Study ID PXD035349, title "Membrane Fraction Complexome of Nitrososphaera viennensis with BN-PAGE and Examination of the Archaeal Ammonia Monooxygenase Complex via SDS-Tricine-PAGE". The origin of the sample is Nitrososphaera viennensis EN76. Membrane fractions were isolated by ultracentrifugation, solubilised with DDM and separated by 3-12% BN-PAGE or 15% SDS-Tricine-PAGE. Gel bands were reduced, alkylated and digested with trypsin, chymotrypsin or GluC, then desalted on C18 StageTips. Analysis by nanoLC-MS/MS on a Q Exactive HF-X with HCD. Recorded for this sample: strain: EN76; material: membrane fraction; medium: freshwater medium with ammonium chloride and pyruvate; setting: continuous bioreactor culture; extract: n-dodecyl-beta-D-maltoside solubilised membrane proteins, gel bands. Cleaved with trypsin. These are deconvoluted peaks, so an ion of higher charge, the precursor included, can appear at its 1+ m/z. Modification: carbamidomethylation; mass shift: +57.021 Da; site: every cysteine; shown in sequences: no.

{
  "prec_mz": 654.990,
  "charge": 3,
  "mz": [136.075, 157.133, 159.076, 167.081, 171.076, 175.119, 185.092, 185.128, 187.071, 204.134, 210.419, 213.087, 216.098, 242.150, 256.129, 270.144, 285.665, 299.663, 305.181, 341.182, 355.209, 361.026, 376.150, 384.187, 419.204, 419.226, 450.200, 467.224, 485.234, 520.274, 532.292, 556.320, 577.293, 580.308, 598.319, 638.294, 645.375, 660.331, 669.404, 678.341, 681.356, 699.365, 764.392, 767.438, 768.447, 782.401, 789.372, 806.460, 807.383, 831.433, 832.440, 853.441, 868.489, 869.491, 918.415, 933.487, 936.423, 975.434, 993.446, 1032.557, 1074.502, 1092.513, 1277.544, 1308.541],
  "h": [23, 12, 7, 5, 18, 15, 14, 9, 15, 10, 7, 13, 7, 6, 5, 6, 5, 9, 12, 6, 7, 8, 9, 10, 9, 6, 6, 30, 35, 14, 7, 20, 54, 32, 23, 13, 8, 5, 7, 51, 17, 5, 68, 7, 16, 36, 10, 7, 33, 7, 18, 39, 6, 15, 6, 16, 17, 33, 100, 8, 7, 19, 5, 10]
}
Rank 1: [Delta:H(2)C(2)]-SGVNTLTTAVGEETGTNTGK - 85%
Calculated monoisotopic mass: 1961.9542 Da | Intensity explained: 62% | Precursor neutral mass: 1961.948 Da | Order taken from the database: S1-G2, T8-A9, G19-K20
Peak identities: 159.076 -> TG internal | 171.076 -> b2 | 187.071 -> GE internal | 204.134 -> y2 | 216.098 -> NT internal | 242.150 -> a3 | 270.144 -> b3 | 305.181 -> y3 | 384.187 -> b4 | 419.226 -> y4 | 467.224 -> b5-H2O | 485.234 -> b5 | 520.274 -> y5 | 577.293 -> y6 | 580.308 -> b6-H2O | 598.319 -> b6 | 660.331 -> y7-H2O | 678.341 -> y7 | 681.356 -> b7-H2O | 699.365 -> b7 | 782.401 -> b8-H2O | 789.372 -> y8-H2O | 807.383 -> y8 | 853.441 -> b9-H2O | 918.415 -> y9-H2O | 936.423 -> y9 | 975.434 -> y10-H2O | 993.446 -> y10 | 1074.502 -> y11-H2O | 1092.513 -> y11